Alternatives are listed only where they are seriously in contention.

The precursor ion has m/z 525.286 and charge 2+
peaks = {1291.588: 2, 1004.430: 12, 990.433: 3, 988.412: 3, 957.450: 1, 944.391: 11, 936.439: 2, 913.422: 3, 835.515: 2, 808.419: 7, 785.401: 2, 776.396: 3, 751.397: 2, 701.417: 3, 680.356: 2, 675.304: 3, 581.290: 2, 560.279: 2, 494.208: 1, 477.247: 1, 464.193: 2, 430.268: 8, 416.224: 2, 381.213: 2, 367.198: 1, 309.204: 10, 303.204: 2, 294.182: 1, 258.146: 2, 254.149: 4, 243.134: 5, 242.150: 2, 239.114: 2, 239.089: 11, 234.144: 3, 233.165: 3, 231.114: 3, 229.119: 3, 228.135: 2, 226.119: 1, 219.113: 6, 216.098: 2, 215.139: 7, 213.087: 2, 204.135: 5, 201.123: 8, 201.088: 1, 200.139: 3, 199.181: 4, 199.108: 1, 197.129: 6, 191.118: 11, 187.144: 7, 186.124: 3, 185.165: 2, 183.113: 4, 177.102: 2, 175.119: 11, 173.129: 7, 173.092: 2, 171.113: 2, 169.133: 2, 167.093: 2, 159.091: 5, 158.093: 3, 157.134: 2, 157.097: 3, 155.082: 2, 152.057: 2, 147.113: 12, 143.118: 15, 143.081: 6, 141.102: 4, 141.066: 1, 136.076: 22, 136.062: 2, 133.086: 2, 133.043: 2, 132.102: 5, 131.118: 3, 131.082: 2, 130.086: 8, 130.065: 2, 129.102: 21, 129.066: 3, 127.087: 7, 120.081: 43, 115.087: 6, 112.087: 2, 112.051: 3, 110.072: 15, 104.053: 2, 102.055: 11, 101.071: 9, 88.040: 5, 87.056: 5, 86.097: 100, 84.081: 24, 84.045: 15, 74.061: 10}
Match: AAVGAVEASFK
ID confidence: 95%
Next best: nothing close
Bonds covered: 8 of 10
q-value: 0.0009
Stretches of unproven order: E7-A8
Ion assignments: 147.11 -> y1, 294.18 -> y2, 381.21 -> y3, 581.29 -> y5, 680.36 -> y6, 751.40 -> y7, 808.42 -> y8, 143.08 -> b2, 242.15 -> b3, 129.10 -> y1-H2O, 130.09 -> y1-NH3, 367.20 -> y7-H2O^2+, 115.09 -> a2, 84.05 -> imm. E-H2O, 84.08 -> imm. K-NH3, 102.06 -> imm. E, 120.08 -> imm. F

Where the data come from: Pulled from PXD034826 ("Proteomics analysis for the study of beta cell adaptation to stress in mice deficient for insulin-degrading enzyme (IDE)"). In terms of species, the sample is from Mus musculus. Sample details: strain: NOD; material: pancreatic islets. Digest: trypsin. The mass spectrometer was timsTOF. Multiply charged fragments may be listed at their singly charged m/z, since the data were charge-deconvoluted.